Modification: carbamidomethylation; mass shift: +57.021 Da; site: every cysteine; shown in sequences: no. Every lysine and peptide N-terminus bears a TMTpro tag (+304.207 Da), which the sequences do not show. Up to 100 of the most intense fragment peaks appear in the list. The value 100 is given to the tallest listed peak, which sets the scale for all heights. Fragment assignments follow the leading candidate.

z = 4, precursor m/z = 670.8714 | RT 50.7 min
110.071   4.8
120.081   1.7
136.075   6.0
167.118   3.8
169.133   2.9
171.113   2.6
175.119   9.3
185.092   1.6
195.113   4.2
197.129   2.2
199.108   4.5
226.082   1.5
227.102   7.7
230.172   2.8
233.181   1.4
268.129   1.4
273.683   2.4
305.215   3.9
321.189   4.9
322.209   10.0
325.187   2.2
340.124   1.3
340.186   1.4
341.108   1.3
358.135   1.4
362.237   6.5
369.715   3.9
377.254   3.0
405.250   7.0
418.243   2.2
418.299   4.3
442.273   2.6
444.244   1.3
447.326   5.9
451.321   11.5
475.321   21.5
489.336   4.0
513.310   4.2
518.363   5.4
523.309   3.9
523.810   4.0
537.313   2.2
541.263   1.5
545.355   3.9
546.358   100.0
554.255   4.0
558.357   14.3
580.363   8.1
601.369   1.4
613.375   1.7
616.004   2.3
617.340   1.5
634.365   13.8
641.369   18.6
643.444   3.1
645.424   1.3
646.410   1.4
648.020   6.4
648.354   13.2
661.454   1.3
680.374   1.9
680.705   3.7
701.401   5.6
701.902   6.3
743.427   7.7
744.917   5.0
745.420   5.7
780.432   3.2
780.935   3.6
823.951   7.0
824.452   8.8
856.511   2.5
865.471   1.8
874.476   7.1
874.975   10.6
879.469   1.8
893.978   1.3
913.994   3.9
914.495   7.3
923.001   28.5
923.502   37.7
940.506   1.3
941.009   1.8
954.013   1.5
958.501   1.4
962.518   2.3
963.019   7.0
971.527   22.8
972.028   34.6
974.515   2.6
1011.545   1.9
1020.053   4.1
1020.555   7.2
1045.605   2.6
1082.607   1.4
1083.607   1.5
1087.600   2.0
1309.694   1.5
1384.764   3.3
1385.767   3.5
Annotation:
| m/z | ion |
|---|---|
| 110.071 | imm H |
| 136.075 | imm Y |
| 305.215 | intact tag |
| 321.189 | b3^2 |
| 325.187 | internal-PVQ |
| 340.186 | internal-PEL |
| 358.135 | internal-QND |
| 369.715 | b4^2 |
| 405.250 | internal-PPPI |
| 418.243 | b5^2 |
| 442.273 | b1 |
| 451.321 | y1 |
| 513.310 | b2 |
| 523.309 | b7^2 |
| 523.810 | b7^2 isotope |
| 554.255 | internal-PVQND |
| 580.363 | y2 |
| 601.369 | internal-PPPIPV |
| 613.375 | a3 |
| 641.369 | b3 |
| 743.427 | y3 |
| 856.511 | y4 |
| 874.975 | y12^2 |
| 914.495 | y13-H2O^2 |
| 923.502 | y13^2 |
| 963.019 | y14-H2O^2 |
| 972.028 | y14^2 |
| 1011.545 | y15-H2O^2 |
| 1020.555 | y15^2 |
| 1045.605 | b7 |
| 1082.607 | y6 |
| 1083.607 | y6 isotope |
Shortlist: {"HAQPPPIPVQNDPELYEK": "high, 99%"}
PTMs: only the fixed ones | Formula: C110[13C]14H192N26[15N]4O35 | Theoretical neutral mass: 2679.4517 Da | Backbone bonds with an ion: 12 of 17 | Protein match: SR-related and CTD-associated factor 8 (SCAF8, Q9UPN6) | Location: 1222-1239 | Stretches of unproven order: P8-D12, P13-E14

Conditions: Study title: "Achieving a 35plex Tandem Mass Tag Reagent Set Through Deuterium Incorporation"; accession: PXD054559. The sample was obtained from Homo sapiens. Sample details: material: cells. The proteins underwent trypsin digestion. The technique used to fragment the peptides was HCD.